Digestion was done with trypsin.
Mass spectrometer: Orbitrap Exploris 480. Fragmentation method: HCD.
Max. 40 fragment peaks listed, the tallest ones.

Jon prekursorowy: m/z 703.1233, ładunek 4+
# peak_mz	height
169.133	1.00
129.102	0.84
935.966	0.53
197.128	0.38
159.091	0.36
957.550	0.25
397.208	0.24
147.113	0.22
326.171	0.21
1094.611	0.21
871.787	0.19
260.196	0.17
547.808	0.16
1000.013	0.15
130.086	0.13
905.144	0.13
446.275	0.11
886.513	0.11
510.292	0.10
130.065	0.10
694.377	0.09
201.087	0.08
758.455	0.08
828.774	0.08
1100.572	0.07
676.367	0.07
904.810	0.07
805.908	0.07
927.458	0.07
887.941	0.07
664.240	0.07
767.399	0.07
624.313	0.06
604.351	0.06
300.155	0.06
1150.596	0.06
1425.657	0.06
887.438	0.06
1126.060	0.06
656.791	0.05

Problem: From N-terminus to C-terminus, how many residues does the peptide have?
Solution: Its length is 24 residues.

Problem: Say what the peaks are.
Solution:
129.102	y1-H2O
130.086	y1-NH3
147.113	y1
159.091	imm. W
169.133	a2
197.128	b2
201.087	internal-EA
260.196	y2
300.155	internal-VEA
326.171	b3
397.208	b4
446.275	y3
510.292	b5
547.808	y9^2+
604.351	y10^2+
624.313	y15^3+
664.240	internal-PYC(cam)NE
694.377	b7-H2O
758.455	y6
767.399	y19^3+
805.908	y13^2+
828.774	y21^3+
871.787	y22^3+
886.513	y7
887.438	y14^2+
887.941	y14^2+ isotope
904.810	y23^3+
905.144	y23^3+ isotope
927.458	y15-NH3^2+
935.966	y15^2+
957.550	y8
1000.013	y16^2+
1094.611	y9
1126.060	b20^2+
1150.596	y19^2+

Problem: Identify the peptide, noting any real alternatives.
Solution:
1. PVEALTTVKPYC(cam)NEIHAQAQLWLK, 99%

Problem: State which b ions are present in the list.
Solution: b2, b3, b4, b5 and b20.

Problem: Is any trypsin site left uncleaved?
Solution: There are none.

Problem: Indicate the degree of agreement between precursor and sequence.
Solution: Referenced to the computed m/z of 703.1231, the error is +0.3 ppm.